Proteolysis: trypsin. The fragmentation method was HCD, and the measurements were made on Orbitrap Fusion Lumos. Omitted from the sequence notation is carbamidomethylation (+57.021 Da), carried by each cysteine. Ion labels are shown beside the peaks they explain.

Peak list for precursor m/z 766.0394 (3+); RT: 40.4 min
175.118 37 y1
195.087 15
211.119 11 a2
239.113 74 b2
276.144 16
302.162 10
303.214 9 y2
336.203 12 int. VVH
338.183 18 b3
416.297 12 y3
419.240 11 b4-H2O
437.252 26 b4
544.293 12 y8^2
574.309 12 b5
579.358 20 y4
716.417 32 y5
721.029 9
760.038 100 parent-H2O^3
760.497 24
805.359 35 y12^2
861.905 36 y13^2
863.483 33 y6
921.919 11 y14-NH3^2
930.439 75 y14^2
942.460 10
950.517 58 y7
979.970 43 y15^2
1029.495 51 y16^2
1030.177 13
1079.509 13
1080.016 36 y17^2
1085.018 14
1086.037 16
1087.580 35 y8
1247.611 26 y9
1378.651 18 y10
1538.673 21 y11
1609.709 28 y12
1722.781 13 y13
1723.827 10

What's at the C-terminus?
Residue: arginine (R).

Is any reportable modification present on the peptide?
None to report.

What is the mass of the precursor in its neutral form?
Result 2295.096 Da; calc: (m/z − 1.00728) × 3.

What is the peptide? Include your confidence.
* HTVVHLACMCHSFHYIKR	99%

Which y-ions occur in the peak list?
y1, y2, y3, y4, y5, y6, y7, y8, y9, y10, y11, y12, y13, y14, y15, y16 and y17.

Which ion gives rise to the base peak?
The peak at m/z 760.038 is the ion parent-H2O^3, which here means the whole peptide after loss of water.

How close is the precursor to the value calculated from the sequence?
m/z calculated: 766.0398. Resulting error: -0.5 ppm.

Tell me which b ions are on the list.
b2, b3, b4 and b5.